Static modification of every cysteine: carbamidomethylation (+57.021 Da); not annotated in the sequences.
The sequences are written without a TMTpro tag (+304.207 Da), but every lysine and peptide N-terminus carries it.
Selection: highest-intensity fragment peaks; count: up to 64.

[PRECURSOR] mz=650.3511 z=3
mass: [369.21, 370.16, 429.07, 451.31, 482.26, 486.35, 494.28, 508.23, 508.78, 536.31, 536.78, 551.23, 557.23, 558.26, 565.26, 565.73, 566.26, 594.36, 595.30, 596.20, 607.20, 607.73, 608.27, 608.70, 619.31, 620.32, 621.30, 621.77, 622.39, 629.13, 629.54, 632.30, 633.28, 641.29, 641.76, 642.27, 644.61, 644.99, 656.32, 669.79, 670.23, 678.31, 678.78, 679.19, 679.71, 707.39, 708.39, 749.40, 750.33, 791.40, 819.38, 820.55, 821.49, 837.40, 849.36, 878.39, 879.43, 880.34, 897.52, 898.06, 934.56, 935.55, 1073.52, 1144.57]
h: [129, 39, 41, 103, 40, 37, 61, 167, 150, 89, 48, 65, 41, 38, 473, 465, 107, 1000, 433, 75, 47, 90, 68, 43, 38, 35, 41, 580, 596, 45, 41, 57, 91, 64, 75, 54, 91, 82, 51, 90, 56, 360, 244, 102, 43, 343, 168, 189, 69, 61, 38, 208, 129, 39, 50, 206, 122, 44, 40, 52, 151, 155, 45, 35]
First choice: EVSEEHNLLPQPPR (99%)
Modifications: only the fixed ones
Elemental formula: C79[13C]7H138N22[15N]2O27
Share of listed intensity explained: 56%
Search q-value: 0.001
Organism: Homo sapiens
Precursor neutral mass: 1948.031 Da
Order taken from the database: E1-E4, P10-Q11, P12-R14
Labelled peaks: 594.36: y(5), 621.77: b(8)++, 565.26: b(7)++, 595.30: y(5) isotope, 678.31: b(9)++, 707.39: y(6), 820.55: y(7), 878.39: b(5), 749.40: b(4), 708.39: y(6) isotope, 508.23: b(6)++, 934.56: y(8), 369.21: y(3), 821.49: y(7) isotope, 879.43: b(5) isotope, 644.61: prec-H2O+++, 536.31: y(9)++, 750.33: b(4) isotope, 370.16: y(3) isotope

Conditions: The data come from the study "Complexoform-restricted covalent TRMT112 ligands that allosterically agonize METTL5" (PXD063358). Source species: Homo sapiens. Conditions of this sample: strain: Ramos; material: cells; extract: streptavidin enrichment of probe-labelled proteins (protein-directed ABPP); method: TMT multiplex, MS3, Orbitrap; multiplexed conditions: DMSO or competitors FWG-1A, FWG-1B, FWG-2A, FWG-2B (50 µM, 3 h) followed by alkyne probes FWG-3A, FWG-3B, FWG-4A, FWG-4B (10 µM, 1 h); fraction: 05. The peptides result from digestion with trypsin. Precursors were fragmented using CID. The fragment scans are low resolution (about ±0.5 m/z).